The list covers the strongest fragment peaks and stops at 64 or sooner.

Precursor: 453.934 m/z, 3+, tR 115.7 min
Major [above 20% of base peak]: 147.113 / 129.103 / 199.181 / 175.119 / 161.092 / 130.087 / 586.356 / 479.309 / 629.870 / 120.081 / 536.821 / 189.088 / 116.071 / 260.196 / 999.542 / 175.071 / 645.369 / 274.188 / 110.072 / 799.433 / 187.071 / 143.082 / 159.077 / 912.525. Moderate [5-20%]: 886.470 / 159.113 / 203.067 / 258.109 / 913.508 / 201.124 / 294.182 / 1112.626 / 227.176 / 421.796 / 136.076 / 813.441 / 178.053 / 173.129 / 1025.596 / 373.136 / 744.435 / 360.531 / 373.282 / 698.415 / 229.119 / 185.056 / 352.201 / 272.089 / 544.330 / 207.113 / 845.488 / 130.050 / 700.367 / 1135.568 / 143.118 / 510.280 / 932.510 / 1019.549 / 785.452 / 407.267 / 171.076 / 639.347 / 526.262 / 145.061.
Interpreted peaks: y1 (147.113); y2 (260.196); y3 (373.282); y7^2+ (421.796); y8^2+ (479.309); y9^2+ (536.821); y10^2+ (586.356); y11^2+ (629.870); b2 (189.088); y1-H2O (129.103); y1-NH3 (130.087); b2-H2O (171.076); a2 (161.092)
Top hit: TSVDDRLSILLK
Estimated confidence: 99%
Alternatives: none found
Chemical formula: C59H106N16O20
Share of listed intensity explained: 40%
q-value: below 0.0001
Precursor neutral mass: 1358.780 Da
Residues whose order the peaks leave open: R6-I9
Further peaks fit a co-eluting peptide: LLDSSTVTHLFK, charge 3, m/z 454.26; its peaks: b2 (227.176); y2 (294.182); y3 (407.267); y5 (645.369); y7 (845.488); y9 (1019.549)

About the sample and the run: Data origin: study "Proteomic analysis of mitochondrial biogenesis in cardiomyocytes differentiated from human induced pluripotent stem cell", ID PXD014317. The study's record names Homo sapiens and Mus musculus. Sample details: material: iPSC-derived cardiomyocytes; time: day 39 of differentiation; extract: mitochondria-enriched protein extract. The digest was prepared with trypsin. Spectra were acquired on Q Exactive.